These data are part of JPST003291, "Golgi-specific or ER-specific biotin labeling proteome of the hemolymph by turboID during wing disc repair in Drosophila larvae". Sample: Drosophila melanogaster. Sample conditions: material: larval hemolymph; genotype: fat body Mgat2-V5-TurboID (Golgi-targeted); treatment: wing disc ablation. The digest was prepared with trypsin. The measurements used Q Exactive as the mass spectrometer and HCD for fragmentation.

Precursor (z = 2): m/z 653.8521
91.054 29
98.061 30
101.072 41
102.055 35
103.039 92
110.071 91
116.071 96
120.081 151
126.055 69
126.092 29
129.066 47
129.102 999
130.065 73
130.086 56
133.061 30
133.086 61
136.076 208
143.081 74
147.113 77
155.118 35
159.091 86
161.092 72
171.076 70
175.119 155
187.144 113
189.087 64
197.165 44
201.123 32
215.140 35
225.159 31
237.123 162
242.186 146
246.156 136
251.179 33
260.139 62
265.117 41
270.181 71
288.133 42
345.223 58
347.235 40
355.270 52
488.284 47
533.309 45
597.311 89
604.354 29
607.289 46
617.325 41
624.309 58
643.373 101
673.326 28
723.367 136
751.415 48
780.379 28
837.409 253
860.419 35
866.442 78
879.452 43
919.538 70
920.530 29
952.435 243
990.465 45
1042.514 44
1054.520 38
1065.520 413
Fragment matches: 175.119 [y1 +R]; 246.156 [y2 +A]; 488.284 [y4 +LE]; 617.325 [y5 +E]; 837.409 [y7 +GY]; 952.435 [y8 +D]; 1065.520 [y9 +L]; 597.311 [y10++ +K]; 242.186 [b2 +LK]; 355.270 [b3 +L]; 225.159 [b2-NH3]; 102.055 [imm(E)]; 136.076 [imm(Y)]
Top hit: LKLDGYELEAR
Match probability: 99%
Other candidates: none
Modifications: none
Monoisotopic mass: 1305.6929 Da
Error: -2.5 ppm
Bonds covered: 8 of 10
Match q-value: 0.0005
Observed mass: 1305.690 Da